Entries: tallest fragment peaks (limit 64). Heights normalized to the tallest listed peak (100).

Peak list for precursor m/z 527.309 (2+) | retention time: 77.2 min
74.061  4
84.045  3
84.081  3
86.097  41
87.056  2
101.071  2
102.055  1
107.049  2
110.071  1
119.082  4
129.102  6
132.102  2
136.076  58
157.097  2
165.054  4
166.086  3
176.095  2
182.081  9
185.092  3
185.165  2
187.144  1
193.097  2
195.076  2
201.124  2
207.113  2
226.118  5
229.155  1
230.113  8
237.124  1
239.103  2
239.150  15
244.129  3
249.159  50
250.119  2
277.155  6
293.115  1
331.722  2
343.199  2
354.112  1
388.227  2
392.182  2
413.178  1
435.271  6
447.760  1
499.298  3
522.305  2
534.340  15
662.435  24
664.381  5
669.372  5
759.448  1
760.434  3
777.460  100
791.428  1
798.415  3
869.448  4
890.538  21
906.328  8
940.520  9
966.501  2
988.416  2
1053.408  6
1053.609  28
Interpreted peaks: [(132.10, "y1 +L"), (435.27, "y3 +RF"), (534.34, "y4 +V"), (662.44, "y5 +K"), (331.72, "y5(2+)"), (777.46, "y6 +D"), (890.54, "y7 +I"), (277.16, "b2 +YI"), (392.18, "b3 +D"), (388.23, "b6(2+) +KVR"), (759.45, "y6-H2O"), (760.43, "y6-NH3"), (249.16, "a2"), (1053.61, "p"), (244.13, "internal DK"), (343.20, "internal DKV"), (499.30, "internal DKVR"), (84.08, "immonium K-NH3"), (86.10, "immonium L/I"), (136.08, "immonium Y")]
Sequences that fit:
#1 YIDKVRFL (0.99)
Mods: none; Molecular formula: C51H80N12O12; Calculated monoisotopic mass: 1052.6019 Da; Share of listed intensity explained: 72%; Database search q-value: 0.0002; Protein: Vimentin (VIM, P08670); Residues: 117-124; Species: Homo sapiens; Precursor neutral mass: 1052.603 Da

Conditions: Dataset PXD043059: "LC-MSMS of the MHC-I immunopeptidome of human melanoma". Species of origin: Homo sapiens. Conditions of this sample: extract: MHC class I immunoprecipitated peptides. No enzymatic digestion preceded the measurement of these peptides. The measurements were made on orbitrap.